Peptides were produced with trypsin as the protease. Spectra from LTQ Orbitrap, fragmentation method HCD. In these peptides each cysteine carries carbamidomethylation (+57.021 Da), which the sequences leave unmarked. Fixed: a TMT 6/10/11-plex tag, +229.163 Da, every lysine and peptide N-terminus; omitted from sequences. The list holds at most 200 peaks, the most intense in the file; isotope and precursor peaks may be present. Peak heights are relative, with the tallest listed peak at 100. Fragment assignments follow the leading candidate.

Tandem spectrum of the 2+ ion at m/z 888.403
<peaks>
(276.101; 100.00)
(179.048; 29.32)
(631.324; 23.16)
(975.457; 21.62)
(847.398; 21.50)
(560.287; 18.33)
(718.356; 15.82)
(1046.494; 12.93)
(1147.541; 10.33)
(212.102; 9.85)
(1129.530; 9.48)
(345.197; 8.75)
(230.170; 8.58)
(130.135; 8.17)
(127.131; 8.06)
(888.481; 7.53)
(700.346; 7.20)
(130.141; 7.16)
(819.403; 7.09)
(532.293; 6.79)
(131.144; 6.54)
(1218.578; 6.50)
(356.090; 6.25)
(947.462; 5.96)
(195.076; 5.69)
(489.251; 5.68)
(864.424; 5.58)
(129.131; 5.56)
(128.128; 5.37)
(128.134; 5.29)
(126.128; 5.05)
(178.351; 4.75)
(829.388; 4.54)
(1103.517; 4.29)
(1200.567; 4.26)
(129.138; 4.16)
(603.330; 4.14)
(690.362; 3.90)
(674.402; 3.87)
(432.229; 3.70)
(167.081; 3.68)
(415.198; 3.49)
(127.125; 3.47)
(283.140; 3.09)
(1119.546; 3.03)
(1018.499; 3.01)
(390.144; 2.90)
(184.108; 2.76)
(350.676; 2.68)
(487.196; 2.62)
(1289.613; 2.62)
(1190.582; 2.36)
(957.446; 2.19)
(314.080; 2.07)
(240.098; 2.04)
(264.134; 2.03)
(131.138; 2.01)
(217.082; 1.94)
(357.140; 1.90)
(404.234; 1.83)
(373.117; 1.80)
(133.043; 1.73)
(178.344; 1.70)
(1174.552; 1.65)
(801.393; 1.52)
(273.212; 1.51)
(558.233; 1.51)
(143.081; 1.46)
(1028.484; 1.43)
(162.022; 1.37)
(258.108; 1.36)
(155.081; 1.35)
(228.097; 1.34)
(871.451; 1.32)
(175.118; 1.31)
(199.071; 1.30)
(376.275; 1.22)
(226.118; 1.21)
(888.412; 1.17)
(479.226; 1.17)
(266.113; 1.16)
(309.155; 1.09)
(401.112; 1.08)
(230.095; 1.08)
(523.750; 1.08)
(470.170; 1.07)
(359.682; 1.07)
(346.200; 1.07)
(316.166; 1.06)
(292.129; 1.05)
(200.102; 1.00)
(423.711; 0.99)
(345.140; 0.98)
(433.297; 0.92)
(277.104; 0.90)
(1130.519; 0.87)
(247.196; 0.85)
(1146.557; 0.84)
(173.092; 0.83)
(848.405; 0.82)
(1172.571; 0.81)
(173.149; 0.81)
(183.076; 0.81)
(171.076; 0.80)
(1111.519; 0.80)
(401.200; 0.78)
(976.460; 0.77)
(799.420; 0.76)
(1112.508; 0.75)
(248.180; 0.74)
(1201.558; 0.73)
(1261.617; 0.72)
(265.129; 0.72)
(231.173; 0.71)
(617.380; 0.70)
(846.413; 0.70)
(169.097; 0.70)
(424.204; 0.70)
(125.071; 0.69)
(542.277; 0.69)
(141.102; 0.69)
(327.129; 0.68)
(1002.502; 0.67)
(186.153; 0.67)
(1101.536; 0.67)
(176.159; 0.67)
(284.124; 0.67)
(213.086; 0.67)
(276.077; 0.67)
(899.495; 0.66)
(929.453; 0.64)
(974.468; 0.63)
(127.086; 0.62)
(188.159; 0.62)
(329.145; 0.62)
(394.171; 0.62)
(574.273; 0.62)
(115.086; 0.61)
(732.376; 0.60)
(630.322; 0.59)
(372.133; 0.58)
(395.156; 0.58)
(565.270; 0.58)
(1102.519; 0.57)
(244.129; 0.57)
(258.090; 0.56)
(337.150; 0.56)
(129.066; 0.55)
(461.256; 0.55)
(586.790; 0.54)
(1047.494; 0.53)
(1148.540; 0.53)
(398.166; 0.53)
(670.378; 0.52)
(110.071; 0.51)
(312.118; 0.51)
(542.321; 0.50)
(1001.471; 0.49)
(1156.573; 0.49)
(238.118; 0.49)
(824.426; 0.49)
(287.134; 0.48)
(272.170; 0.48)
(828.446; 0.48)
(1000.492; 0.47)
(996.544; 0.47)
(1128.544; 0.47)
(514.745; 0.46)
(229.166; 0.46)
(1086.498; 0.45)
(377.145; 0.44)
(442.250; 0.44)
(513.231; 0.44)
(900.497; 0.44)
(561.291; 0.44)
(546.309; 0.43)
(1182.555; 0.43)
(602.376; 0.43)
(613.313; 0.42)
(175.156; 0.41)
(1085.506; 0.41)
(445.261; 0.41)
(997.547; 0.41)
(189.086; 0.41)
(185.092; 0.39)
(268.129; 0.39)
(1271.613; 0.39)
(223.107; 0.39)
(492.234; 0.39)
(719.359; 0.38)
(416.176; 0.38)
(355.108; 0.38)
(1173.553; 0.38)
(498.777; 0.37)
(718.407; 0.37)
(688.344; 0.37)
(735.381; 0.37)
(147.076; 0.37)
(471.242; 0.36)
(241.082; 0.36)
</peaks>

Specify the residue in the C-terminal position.
Cysteine (C)

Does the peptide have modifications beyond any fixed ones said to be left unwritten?
No, nothing to report.

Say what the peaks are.
179.05: y1 | 276.10: y2 | 390.14: y3 | 487.20: y4 | 558.23: y5 | 345.20: b1 | 432.23: b2 | 489.25: b3 | 560.29: b4 | 631.32: b5 | 718.36: b6 | 847.40: b7 | 975.46: b8 | 1046.49: b9 | 1147.54: b10 | 1218.58: b11 | 1289.61: b12 | 258.09: y2-H2O | 372.13: y3-H2O | 373.12: y3-NH3 | 470.17: y4-NH3 | 471.24: b3-H2O | 542.28: b4-H2O | 613.31: b5-H2O | 700.35: b6-H2O | 829.39: b7-H2O | 957.45: b8-H2O | 1028.48: b9-H2O | 1129.53: b10-H2O | 1130.52: b10-NH3 | 1200.57: b11-H2O | 1271.61: b12-H2O | 404.23: a2 | 461.26: a3 | 532.29: a4 | 603.33: a5 | 690.36: a6 | 819.40: a7 | 947.46: a8 | 1018.50: a9 | 1119.55: a10 | 1190.58: a11 | 1261.62: a12 | 115.09: AA-CO internal | 129.07: GA internal | 141.10: AP-CO internal | 143.08: AA internal | 155.08: AT-H2O internal | 169.10: AP internal | 173.09: AT internal | 184.11: PN-CO internal | 189.09: SE-CO internal | 199.07: SE-H2O internal | 200.10: QA internal | 212.10: PN internal | 217.08: SE internal | 226.12: ATA-H2O internal | 240.10: EQ-H2O internal | 244.13: ATA internal | 258.11: EQ internal | 283.14: APN internal | 287.13: SGAA internal | 309.16: PNP internal | 327.13: SEQ-H2O internal | 329.15: EQA internal | 345.14: SEQ internal | 416.18: ASEQ internal | 133.04: imm(C(cam)) | 230.17: tag ion | 126.13: tag reporter | 127.13: tag reporter | 127.13: tag reporter | 128.13: tag reporter | 128.13: tag reporter | 129.13: tag reporter | 129.14: tag reporter | 130.14: tag reporter | 130.14: tag reporter | 131.14: tag reporter | 131.14: tag reporter | 231.17: tag ion isotope | 277.10: y2 isotope | 346.20: b1 isotope | 561.29: b4 isotope | 719.36: b6 isotope | 848.41: b7 isotope | 976.46: b8 isotope | 1047.49: b9 isotope | 1148.54: b10 isotope

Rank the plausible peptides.
DSGAASEQATAAPNPC, 0.99

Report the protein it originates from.
Lipase maturation factor 2 (LMF2, Q9BU23, Homo sapiens), residues 681 to 696.